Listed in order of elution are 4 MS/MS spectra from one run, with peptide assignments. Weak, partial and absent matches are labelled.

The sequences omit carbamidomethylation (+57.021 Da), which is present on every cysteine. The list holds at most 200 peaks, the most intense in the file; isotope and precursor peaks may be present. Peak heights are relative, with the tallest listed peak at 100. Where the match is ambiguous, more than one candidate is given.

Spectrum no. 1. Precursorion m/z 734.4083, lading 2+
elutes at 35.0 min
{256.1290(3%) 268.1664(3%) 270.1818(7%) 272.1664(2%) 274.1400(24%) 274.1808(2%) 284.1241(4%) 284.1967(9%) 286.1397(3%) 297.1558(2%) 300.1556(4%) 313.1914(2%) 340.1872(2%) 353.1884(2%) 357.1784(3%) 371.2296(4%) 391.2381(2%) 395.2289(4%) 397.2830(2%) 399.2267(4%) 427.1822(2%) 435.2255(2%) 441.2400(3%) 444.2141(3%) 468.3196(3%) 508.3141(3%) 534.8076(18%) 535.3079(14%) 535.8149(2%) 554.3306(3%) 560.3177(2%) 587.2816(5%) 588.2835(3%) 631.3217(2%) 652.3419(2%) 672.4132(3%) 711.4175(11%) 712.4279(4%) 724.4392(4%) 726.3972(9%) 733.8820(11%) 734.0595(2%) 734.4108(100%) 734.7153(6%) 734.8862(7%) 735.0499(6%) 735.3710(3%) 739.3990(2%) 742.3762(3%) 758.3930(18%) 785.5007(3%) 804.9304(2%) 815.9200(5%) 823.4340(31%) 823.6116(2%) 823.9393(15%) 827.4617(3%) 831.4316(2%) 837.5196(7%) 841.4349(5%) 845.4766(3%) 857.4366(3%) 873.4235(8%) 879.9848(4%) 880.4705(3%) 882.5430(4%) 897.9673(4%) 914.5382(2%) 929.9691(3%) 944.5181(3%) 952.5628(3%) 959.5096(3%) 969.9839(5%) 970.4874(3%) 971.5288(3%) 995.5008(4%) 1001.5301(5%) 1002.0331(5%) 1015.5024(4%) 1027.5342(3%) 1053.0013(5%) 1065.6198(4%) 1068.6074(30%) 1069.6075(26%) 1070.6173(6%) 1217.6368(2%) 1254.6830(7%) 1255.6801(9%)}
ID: ALVIAQQLLDEPAS - probable
Modifications: none
Taxon: Myxococcus xanthus
Observed mass: 1466.802 Da
Ion assignments: 274.14 y(3), 284.20 b(3), 397.28 b(4), 468.32 b(5), 724.44 b(7), 837.52 b(8), 1065.62 b(10), 256.13 y(3)-H2O, 734.41 prec(2+)

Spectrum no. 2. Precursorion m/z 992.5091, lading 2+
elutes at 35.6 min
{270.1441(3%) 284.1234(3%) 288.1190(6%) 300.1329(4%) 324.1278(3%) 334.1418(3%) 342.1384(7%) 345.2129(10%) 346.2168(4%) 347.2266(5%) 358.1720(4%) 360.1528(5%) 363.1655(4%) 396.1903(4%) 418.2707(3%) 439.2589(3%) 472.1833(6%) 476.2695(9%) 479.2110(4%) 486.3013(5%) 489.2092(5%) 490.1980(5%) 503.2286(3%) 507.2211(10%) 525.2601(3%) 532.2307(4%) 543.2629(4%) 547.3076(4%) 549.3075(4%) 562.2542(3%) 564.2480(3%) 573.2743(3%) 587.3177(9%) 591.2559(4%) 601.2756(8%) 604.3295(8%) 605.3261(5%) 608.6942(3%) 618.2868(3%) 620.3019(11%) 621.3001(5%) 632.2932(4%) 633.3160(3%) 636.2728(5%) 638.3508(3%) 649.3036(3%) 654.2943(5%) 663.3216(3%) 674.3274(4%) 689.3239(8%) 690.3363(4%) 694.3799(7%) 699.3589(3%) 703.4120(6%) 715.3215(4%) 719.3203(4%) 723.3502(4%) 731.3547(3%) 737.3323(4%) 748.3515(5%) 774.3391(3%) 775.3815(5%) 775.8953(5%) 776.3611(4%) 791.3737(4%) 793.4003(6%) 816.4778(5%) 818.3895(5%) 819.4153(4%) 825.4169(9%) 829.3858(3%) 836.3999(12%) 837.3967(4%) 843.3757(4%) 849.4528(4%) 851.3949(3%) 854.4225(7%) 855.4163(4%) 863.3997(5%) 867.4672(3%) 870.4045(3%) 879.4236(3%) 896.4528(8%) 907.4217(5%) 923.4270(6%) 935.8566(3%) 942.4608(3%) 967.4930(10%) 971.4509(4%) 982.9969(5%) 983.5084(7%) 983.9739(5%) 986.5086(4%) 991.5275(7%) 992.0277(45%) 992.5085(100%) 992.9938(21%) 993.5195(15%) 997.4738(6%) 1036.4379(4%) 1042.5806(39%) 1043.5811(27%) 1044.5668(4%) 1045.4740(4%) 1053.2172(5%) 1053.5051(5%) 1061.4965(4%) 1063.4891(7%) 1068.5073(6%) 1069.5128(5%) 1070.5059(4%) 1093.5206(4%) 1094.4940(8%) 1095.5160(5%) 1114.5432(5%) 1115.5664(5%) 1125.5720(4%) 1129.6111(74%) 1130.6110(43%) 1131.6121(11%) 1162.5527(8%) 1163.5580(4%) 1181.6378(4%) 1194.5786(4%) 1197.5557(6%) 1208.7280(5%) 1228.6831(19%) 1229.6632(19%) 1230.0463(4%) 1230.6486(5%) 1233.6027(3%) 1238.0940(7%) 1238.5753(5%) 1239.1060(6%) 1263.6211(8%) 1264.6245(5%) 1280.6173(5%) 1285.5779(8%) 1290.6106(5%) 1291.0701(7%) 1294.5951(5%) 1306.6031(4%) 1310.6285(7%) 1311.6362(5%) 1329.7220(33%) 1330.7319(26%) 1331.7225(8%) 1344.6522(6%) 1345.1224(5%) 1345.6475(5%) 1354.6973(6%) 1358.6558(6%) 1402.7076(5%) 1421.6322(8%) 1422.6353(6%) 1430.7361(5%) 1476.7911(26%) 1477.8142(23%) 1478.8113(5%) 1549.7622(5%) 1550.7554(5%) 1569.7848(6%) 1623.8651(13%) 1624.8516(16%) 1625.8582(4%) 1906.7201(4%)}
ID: GSSQFFTVSPELVQSLEK isolated at M+1 - secure
Modifications: none
Taxon: Myxococcus xanthus
Observed mass: 1983.004 Da (M+1 peak)
Ion assignments: 476.27 y(4), 604.33 y(5), 703.41 y(6), 816.48 y(7), 1042.58 y(9), 1129.61 y(10), 1228.68 y(11), 1329.72 y(12), 1476.79 y(13), 1623.87 y(14), 360.15 b(4), 507.22 b(5), 654.29 b(6), 1280.62 b(12), 867.47 y(15)-H2O(2+), 342.14 b(4)-H2O, 489.21 b(5)-H2O, 490.20 b(5)-NH3, 636.27 b(6)-H2O, 737.33 b(7)-H2O, 836.40 b(8)-H2O, 923.43 b(9)-H2O, 983.00 prec-H2O(2+), 983.51 prec-NH3(2+), 363.17 internal SQF, 396.19 internal FFT, 439.26 internal PELV, 837.40 b(8)-H2O+i, 1043.58 y(9)+i, 1130.61 y(10)+i, 1131.61 y(10)+2i, 1330.73 y(12)+i

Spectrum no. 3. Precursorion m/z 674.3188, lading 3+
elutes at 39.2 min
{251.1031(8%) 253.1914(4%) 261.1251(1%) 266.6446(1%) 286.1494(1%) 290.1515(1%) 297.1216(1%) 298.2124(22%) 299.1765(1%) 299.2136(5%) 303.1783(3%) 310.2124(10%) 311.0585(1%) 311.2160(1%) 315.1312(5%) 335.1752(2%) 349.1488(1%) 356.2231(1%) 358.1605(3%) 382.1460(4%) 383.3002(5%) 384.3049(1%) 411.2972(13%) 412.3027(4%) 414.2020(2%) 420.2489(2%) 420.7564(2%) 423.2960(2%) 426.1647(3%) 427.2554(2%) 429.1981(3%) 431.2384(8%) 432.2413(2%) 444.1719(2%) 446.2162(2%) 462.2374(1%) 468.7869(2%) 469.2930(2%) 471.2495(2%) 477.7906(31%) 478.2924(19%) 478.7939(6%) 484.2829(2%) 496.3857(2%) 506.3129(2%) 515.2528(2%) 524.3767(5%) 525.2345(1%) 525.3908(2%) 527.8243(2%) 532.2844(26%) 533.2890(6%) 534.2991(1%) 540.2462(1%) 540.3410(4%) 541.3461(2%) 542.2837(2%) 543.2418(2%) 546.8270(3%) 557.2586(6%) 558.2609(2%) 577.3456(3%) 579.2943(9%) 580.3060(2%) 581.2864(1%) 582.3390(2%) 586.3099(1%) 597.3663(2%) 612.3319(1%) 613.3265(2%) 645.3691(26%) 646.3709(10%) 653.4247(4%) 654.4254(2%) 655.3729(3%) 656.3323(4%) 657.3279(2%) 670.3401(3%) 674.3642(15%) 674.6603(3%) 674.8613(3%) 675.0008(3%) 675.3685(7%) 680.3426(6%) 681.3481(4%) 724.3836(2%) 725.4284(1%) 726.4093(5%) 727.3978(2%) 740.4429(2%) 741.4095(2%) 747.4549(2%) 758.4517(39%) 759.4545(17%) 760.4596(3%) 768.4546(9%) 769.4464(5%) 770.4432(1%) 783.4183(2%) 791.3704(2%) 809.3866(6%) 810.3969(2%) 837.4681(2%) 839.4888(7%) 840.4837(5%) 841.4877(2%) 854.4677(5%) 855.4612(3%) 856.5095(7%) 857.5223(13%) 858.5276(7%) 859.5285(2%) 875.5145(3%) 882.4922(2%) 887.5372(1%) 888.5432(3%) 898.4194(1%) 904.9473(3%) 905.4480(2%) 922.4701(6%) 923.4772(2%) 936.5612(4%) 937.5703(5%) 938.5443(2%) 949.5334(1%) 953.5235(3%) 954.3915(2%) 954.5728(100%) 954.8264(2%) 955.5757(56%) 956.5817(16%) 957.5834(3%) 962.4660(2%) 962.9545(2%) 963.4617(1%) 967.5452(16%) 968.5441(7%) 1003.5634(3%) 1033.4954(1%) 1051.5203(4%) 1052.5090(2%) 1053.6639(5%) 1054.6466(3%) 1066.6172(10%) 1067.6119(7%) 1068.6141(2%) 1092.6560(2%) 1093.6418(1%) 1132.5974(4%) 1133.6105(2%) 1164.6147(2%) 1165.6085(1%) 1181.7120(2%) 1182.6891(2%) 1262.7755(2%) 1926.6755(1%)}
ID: SYMVGN[Deamidated]GFLELETPFMGK - probable
Modifications: deamidation on N6
Taxon: Myxococcus xanthus
Observed mass: 2019.935 Da
Ion assignments: 335.18 y(3), 579.29 y(5), 290.15 y(5)(2+), 680.34 y(6), 809.39 y(7), 922.47 y(8), 1051.52 y(9), 656.33 y(11)(2+), 251.10 b(2), 382.15 b(3), 791.37 y(7)-H2O, 1033.50 y(9)-H2O, 681.35 y(6)+i, 810.40 y(7)+i, 923.48 y(8)+i

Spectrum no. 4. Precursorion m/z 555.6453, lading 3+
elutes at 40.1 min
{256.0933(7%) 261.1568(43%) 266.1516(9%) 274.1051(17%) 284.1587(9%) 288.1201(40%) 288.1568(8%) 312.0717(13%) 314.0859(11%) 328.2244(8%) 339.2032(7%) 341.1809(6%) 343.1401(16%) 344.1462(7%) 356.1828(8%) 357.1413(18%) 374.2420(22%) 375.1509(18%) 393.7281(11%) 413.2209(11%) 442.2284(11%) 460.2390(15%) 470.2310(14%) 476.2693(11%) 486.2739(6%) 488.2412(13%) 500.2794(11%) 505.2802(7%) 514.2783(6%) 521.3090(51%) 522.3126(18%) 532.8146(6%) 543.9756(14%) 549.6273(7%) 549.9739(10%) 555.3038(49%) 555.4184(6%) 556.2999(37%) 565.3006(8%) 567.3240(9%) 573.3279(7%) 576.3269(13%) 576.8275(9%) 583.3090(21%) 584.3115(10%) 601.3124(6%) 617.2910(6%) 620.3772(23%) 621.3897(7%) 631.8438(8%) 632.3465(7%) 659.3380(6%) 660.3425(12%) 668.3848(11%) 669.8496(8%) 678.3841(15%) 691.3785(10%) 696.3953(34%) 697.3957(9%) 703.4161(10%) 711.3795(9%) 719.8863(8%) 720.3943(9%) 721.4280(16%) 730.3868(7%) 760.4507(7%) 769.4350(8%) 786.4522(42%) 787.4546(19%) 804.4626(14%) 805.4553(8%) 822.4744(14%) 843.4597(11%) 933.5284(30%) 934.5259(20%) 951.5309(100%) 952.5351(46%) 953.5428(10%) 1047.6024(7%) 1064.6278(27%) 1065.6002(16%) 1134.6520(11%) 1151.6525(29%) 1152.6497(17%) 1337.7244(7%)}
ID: LLTGESLFT[Dehydrated]TVFLNK - favoured
Observed mass: 1663.914 Da
Ion assignments: 261.16 y(2), 374.24 y(3), 521.31 y(4), 620.38 y(5), 721.43 y(6), 804.46 y(7), 951.53 y(8), 476.27 y(8)(2+), 1064.63 y(9), 532.81 y(9)(2+), 1151.65 y(10), 576.33 y(10)(2+), 1337.72 y(12), 719.89 y(13)(2+), 328.22 b(3), 601.31 b(6), 703.42 y(6)-H2O, 786.45 y(7)-H2O, 393.73 y(7)-H2O(2+), 933.53 y(8)-H2O, 1047.60 y(9)-NH3, 567.32 y(10)-H2O(2+), 631.84 y(11)-H2O(2+), 711.38 y(13)-NH3(2+), 583.31 b(6)-H2O, 696.40 b(7)-H2O, 843.46 b(8)-H2O, 573.33 a(6), 549.97 prec-NH3(3+), 256.09 internal GES-H2O, 274.11 internal GES, 288.12 internal TGE, 375.15 internal TGES, 522.31 y(4)+i, 576.83 y(10)(2+)+i, 584.31 b(6)-H2O+i, 632.35 y(11)-H2O(2+)+i, 697.40 b(7)-H2O+i, 720.39 y(13)(2+)+i, 787.45 y(7)-H2O+i, 934.53 y(8)-H2O+i, 952.54 y(8)+i, 953.54 y(8)+2i, 1152.65 y(10)+i

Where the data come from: The sample material stems from Myxococcus xanthus DK 1622. The sample: strain: DK1622 background; material: cells. enzyme=trypsin. Instrument: Orbitrap Exploris 480 (fragmentation by HCD).